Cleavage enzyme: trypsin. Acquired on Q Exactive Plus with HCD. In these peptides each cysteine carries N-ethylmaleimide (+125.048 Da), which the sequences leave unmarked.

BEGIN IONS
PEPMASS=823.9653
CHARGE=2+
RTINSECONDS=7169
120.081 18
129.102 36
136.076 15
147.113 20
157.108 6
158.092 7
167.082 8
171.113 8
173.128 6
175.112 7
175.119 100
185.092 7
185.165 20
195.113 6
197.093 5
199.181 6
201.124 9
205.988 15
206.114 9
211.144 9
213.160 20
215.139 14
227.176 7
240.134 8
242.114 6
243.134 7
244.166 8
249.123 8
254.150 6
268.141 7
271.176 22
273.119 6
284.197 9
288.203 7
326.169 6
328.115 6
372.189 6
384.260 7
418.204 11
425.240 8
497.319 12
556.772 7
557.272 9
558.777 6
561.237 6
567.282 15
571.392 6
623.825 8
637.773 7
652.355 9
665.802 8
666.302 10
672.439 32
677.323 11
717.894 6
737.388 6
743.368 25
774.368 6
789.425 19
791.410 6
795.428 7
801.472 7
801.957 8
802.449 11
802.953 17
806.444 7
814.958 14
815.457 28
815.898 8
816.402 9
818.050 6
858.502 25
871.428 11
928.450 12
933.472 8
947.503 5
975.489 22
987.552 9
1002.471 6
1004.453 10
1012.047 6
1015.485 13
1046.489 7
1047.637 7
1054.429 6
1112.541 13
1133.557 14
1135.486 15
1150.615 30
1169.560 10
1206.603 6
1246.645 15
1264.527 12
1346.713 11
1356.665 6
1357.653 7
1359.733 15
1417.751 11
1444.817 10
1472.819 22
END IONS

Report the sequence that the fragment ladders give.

The precursor m/z of 823.9653 at charge 2+ translates to a neutral mass of 1645.916 Da.

y series, C-terminal residue first, counted from water plus a proton (19.018):
y1 175.119: +156.101 = R
y2 288.203: +113.084 = L/I
y(n) 571.392: +283.189 = residues left unassigned
y(n) 672.439: +101.047 = T
y(n) 858.502: +186.063 = tentatively W, or A + D, or E + G, order unknown
y(n) 987.552: +129.050 = E
y(n) 1150.615: +163.063 = Y
Subtracting the last y ion from MH+: 496.31 = residues left unassigned

b series, reading in from the N-terminus, initial value a proton (1.007):
b2 213.160: +212.153 = tentatively L/I + V, order unknown
b3 284.197: +71.037 = A
b5 497.319: +213.122 = tentatively G + R, or N + V, order unknown
b7 789.425: +292.106 = tentatively E + Y, order unknown
b(n) 975.489: +186.064 = tentatively W, or A + D, or E + G, order unknown
b(n) 1133.557: +158.068 = tentatively A + S, or G + T, order unknown
b(n) 1246.645: +113.088 = L/I
b(n) 1359.733: +113.088 = L/I
b(n) 1472.819: +113.086 = L/I
Going from the last b ion to the whole peptide (MH+ minus water): 156.09 = R

Across the two ladders, b 1133.557 to the complement of y 571.392: 57.02 = G

What the steps support is [gap 212.153]A[gap 213.122]YE[gap 186.064]TGLLLR; they leave the rest open. L is written for L/I.

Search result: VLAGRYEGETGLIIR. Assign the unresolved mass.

Gap 212.153 -> VL (212.152)
Gap 213.122 -> GR (213.123)
Gap 186.064 -> GE (186.064)
Calculated mass 1645.915 Da; observed 1645.916 Da.

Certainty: confident
Fragment assignments: 175.12 is y1+ +R, 288.20 is y2+ +I, 571.39 is y5+ +GLI, 672.44 is y6+ +T, 858.50 is y8+ +GE, 987.55 is y9+ +E, 1150.62 is y10+ +Y, 717.89 is y13++ +AGR, 213.16 is b2+ +VL, 284.20 is b3+ +A, 497.32 is b5+ +GR, 789.43 is b7+ +YE, 975.49 is b9+ +GE, 1133.56 is b11+ +TG, 567.28 is b11++, 1246.65 is b12+ +L, 623.83 is b12++, 1359.73 is b13+ +I, 1472.82 is b14+ +I, 157.11 is y1-H2O+, 158.09 is y1-NH3+, 271.18 is y2-NH3+, 384.26 is y3-NH3+, 1346.71 is y12-NH3+, 1417.75 is y13-NH3+, 185.17 is a2+, 1444.82 is a14+, 814.96 is precursor-H2O++, 815.46 is precursor-NH3++, 171.11 is int GL, 199.18 is int LI-CO, 227.18 is int LI, 136.08 is Y immonium